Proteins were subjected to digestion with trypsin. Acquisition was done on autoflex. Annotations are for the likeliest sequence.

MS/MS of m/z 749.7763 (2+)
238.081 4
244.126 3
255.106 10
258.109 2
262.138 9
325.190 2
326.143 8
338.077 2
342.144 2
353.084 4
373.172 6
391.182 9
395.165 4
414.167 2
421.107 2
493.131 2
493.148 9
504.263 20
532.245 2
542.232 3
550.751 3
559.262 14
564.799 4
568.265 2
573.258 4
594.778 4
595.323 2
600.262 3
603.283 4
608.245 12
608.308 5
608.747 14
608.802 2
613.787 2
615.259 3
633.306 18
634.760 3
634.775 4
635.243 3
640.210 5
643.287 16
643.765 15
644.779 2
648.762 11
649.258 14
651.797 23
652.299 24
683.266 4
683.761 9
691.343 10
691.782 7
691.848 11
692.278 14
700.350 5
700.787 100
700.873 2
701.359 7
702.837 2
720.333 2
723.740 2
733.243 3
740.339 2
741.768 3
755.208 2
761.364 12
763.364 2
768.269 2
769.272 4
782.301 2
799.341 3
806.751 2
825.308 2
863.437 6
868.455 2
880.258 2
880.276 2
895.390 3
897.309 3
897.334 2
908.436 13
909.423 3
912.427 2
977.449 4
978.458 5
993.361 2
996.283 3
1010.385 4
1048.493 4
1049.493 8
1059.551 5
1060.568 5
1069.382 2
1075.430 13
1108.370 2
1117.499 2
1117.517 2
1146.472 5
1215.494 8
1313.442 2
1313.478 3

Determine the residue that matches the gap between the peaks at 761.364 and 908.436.
The difference is 147.072, which corresponds to phenylalanine (F), residue mass 147.068.

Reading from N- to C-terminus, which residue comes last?
Lysine, symbol K.

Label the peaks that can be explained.
244.126 y2-H2O; 255.106 b3-H3PO4; 258.109 internal QE; 262.138 y2; 326.143 b4-H3PO4; 353.084 b3; 373.172 y3-H2O; 391.182 y3; 493.148 b5-H3PO4; 504.263 y4; 608.245 y10-H3PO4^2+; 608.747 y10-H3PO4^2+ isotope; 633.306 y5; 640.210 b6-H3PO4; 643.765 y11-H3PO4^2+; 700.787 prec-H3PO4^2+; 761.364 y6; 768.269 b7-H3PO4; 897.309 b8-H3PO4; 908.436 y7; 977.449 y8-H3PO4; 978.458 y8-H3PO4 isotope; 1010.385 b9-H3PO4; 1048.493 y9-H3PO4; 1075.430 y8; 1108.370 b9; 1146.472 y9; 1215.494 y10-H3PO4; 1313.478 y10

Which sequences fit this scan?
NAS(ph)AS(ph)FQELEDK, 99%

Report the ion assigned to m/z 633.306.
The peak at m/z 633.306 belongs to y5, i.e. the last 5 residues (ELEDK), charge 1+.

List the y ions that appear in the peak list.
y2, y3, y4, y5, y6, y7, y8, y9 and y10.

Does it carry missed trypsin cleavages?
Zero.

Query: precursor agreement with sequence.
Calculated m/z 749.7786 implies an error of -3.0 ppm.